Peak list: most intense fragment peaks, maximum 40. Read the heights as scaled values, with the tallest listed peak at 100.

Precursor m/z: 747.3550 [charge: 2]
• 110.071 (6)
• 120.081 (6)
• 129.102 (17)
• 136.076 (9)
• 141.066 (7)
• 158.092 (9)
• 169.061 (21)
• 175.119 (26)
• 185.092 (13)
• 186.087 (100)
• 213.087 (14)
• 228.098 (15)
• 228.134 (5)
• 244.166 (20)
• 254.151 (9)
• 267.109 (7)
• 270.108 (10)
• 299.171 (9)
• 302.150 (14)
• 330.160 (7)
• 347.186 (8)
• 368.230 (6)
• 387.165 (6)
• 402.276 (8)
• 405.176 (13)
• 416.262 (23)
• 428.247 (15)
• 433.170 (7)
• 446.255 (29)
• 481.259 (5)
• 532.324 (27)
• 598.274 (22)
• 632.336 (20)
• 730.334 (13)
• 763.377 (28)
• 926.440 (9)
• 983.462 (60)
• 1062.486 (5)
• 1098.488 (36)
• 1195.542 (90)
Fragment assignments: 175.119 (y1); 416.262 (y3); 632.336 (y5); 763.377 (y6); 926.440 (y7); 983.462 (y8); 1098.488 (y9); 1195.542 (y10); 598.274 (y10++); 186.087 (b2); 299.171 (b3); 169.061 (b2-NH3); 158.092 (a2); 185.092 (internal PN[Deamidated]-CO); 213.087 (internal PN[Deamidated]); 228.134 (internal NL); 270.108 (internal PN[Deamidated]G); 433.170 (internal PN[Deamidated]GY); 136.076 (Y immonium)
Assignment: ANLPN[Deamidated]GYMTDLQR 99%
PTMs: deamidation on N5
Monoisotopic mass: 1492.6980 Da
Share of listed intensity explained: 68%
Measured neutral mass: 1492.695 Da

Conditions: The specimen is from Homo sapiens. The technique used to fragment the peptides was HCD.